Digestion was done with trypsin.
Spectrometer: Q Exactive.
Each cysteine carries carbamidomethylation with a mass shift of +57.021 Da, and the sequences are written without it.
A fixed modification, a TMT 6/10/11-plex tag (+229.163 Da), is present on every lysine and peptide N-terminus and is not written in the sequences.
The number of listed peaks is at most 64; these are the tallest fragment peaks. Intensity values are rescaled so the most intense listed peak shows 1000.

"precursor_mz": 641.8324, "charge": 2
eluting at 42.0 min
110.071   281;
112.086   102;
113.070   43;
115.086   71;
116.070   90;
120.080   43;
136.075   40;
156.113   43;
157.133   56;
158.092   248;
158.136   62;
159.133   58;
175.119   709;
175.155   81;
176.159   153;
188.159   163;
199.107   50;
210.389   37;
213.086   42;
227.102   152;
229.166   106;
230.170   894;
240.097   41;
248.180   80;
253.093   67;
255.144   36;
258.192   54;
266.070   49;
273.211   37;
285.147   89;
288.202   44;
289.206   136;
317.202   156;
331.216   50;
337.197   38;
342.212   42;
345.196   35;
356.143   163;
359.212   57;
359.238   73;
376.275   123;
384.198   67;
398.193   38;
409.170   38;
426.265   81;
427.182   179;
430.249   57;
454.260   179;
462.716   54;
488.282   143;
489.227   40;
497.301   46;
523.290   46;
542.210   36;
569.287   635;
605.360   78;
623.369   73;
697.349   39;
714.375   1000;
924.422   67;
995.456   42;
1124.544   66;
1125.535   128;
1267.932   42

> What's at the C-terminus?
R (arginine).

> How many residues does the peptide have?
Peptide length = 9 residues.

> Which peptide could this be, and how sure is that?
SHDPEEAIR (99%)

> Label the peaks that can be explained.
110.071	immonium H
112.086	immonium R-NH3
158.092	y1-NH3
175.119	y1
199.107	int. PE-CO
213.086	int. DP
227.102	int. PE
230.170	whole tag
253.093	int. HD
288.202	y2
289.206	a1
317.202	b1
342.212	y3-NH3
356.143	int. PEE
359.238	y3
398.193	b5++
426.265	a2
427.182	int. PEEA
454.260	b2
462.716	b6++
488.282	y4
489.227	b7-H2O++
569.287	b3
697.349	y6-NH3
714.375	y6
924.422	b6
995.456	b7

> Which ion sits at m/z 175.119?
m/z 175.119, ion y1, the last residue (R), charge 1+.

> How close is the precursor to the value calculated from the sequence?
That is an error of -1.1 ppm, since the calculated m/z is 641.8331.